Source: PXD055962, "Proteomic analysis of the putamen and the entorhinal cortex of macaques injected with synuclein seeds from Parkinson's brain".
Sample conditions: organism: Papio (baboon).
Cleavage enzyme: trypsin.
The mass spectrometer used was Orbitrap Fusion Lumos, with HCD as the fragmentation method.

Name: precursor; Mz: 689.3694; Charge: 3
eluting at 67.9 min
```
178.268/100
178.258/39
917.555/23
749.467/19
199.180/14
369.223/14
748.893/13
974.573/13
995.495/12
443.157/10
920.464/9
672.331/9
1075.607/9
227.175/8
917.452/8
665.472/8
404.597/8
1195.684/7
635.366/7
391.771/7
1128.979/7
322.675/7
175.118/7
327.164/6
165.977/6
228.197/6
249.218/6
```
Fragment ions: y1 +R (175.118) | y8 (995.495) | y12²⁺ (748.893) | y15²⁺ +EVD (920.464) | b2 +LL (227.175) | a2 (199.180)
Peptide call: LLEVDPYLKPYAVDFQR, 90%
Calculated monoisotopic mass: 2065.0884 Da
Intensity explained: 17%
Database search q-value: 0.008
Source protein: 1,4-alpha-glucan-branching enzyme (GBE1, A0A096NQ25)
Protein positions: 31-47
Precursor neutral mass: 2065.086 Da
Residues whose order the peaks leave open: E3-D5, P6-K9, P10-Q16